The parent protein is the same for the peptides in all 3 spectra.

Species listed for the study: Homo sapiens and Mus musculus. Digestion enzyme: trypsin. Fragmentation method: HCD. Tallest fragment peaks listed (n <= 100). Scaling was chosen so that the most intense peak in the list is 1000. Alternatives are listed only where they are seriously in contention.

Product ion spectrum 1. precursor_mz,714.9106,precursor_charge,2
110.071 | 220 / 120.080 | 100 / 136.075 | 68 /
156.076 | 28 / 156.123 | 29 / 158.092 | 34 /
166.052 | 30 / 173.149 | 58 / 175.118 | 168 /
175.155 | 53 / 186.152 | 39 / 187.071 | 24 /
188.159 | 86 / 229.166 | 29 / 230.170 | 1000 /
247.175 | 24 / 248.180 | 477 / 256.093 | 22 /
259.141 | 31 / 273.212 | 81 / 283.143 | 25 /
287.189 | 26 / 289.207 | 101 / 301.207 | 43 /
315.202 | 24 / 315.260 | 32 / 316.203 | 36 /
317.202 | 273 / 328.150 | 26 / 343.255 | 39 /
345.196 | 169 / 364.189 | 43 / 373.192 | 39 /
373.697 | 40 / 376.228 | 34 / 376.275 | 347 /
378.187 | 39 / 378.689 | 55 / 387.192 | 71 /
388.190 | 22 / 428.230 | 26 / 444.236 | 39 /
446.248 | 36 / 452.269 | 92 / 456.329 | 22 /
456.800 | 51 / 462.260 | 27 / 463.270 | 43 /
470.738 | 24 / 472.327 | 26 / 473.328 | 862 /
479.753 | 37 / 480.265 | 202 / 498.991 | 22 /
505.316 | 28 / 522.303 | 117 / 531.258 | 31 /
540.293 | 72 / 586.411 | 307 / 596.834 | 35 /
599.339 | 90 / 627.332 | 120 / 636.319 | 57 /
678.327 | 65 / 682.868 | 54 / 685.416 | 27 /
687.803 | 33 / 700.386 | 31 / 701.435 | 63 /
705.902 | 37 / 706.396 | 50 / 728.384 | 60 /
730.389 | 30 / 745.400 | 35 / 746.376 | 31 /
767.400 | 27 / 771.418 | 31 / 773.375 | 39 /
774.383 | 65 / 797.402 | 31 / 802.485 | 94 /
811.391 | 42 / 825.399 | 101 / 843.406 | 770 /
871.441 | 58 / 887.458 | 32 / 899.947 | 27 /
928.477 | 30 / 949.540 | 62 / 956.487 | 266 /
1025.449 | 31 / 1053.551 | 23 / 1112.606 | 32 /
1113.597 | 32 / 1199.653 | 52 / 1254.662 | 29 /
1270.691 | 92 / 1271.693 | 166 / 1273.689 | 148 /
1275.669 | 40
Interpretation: (+229.16)-SYFTDLPK(+229.16)
How sure: confident
Peak labels:
230.170 tag ion
473.328 y(2)
843.406 b(5)
376.275 y(1)
586.411 y(3)
317.202 b(1)
956.487 b(6)
480.265 b(2)
627.332 b(3)
825.399 b(5)-H2O
289.207 a(1)
120.080 Imm-F
802.485 y(5)
452.269 a(2)
599.339 a(3)
136.075 Imm-Y
701.435 y(4)
728.384 b(4)
706.396 parent-NH3^2
705.902 parent-H2O^2
1112.606 y(7)
700.386 a(4)
1053.551 b(7)

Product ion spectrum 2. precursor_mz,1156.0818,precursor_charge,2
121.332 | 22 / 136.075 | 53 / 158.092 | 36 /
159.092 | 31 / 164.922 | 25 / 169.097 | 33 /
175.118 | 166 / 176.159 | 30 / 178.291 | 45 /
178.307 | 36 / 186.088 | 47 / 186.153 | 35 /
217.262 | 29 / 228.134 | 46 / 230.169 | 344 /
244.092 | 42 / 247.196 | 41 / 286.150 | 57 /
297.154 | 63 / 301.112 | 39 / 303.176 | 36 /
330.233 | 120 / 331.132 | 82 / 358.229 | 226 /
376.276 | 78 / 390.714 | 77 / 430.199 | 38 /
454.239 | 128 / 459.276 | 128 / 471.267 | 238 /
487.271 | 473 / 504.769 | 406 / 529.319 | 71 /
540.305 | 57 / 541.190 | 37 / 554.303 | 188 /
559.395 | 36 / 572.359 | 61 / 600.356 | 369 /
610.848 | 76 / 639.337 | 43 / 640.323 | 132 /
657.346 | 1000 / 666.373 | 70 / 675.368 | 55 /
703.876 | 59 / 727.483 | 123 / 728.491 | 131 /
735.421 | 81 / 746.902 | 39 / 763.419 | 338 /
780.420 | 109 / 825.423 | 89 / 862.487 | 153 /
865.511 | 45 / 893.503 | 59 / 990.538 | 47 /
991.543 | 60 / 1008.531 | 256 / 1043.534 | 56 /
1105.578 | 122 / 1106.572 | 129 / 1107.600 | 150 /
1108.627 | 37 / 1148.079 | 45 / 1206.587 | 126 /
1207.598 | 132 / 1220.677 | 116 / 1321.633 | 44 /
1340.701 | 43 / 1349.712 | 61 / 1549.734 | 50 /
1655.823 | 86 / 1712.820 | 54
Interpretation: (+229.16)-QELYVQDYASIDWPAQR
How sure: confident
Peak labels:
657.346 y(5)
487.271 b(2)
600.356 b(3)
230.169 tag ion
763.419 b(4)
471.267 y(4)
358.229 b(1)
175.118 y(1)
862.487 b(5)
640.323 y(5)-NH3
1207.598 y(10) iso1
1106.572 b(7) iso1
459.276 a(2)
454.239 y(4)-NH3
1206.587 y(10)
1105.578 b(7)
330.233 a(1)
735.421 a(4)
297.154 int PAQ
572.359 a(3)
286.150 y(2)-NH3
1043.534 y(9)
136.075 Imm-Y
990.538 b(6)
228.134 int VQ
1321.633 y(11)
244.092 int QD
303.176 y(2)
158.092 y(1)-NH3
169.097 int PA
159.092 Imm-W

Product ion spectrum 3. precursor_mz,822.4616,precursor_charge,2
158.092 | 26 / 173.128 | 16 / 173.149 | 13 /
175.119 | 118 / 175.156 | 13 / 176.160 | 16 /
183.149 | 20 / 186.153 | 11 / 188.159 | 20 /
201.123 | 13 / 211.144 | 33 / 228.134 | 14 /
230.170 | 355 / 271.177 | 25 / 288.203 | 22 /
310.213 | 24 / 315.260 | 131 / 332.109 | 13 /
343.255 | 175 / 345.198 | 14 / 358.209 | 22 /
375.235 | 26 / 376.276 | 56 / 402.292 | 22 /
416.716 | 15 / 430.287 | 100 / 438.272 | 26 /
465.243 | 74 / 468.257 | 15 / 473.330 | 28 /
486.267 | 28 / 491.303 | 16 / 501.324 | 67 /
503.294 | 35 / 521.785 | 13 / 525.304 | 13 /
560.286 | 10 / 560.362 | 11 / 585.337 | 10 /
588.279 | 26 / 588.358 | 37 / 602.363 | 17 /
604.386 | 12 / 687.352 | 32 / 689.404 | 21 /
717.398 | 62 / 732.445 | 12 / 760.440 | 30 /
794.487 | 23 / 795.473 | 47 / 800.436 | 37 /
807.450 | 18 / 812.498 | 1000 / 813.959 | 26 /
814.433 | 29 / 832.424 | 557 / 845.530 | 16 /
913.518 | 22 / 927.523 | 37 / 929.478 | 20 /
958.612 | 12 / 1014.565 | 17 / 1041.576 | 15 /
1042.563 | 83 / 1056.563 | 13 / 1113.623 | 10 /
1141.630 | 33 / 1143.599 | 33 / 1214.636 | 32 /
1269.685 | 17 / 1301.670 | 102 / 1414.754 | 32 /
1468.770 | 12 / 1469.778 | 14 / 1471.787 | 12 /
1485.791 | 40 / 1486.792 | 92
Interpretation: (+229.16)-LSASEDPLVQSLR
How sure: confident
Peak labels:
812.498 y(7)
832.424 b(6)
230.170 tag ion
343.255 b(1)
315.260 a(1)
175.119 y(1)
1301.670 y(12)
430.287 b(2)
1042.563 b(8)
501.324 b(3)
717.398 b(5)
795.473 y(7)-NH3
927.523 y(8)
588.358 b(4)
503.294 y(4)
1141.630 b(9)
211.144 int PL
1143.599 y(10)
1214.636 y(11)
486.267 y(4)-NH3
473.330 a(3)
438.272 int PLVQ
158.092 y(1)-NH3
375.235 y(3)
271.177 y(2)-NH3
310.213 int PLV
794.487 y(7)-H2O
288.203 y(2)
402.292 a(2)
358.209 y(3)-NH3
689.404 a(5)
929.478 b(7)
183.149 int PL-CO
602.363 y(5)
1014.565 a(8)
1269.685 b(10)
173.128 int SL-CO
228.134 int VQ
525.304 int PLVQS
201.123 int SL
1056.563 y(9)
332.109 int SED
560.362 a(4)
585.337 y(5)-NH3

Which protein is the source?
Lanosterol synthase (Lss, Q8BLN5, Mus musculus).

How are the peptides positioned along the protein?
SYFTDLPK (63-70), LSASEDPLVQSLR (249-261), QELYVQDYASIDWPAQR (262-278).

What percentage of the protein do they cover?
38 out of 733 residues (5%).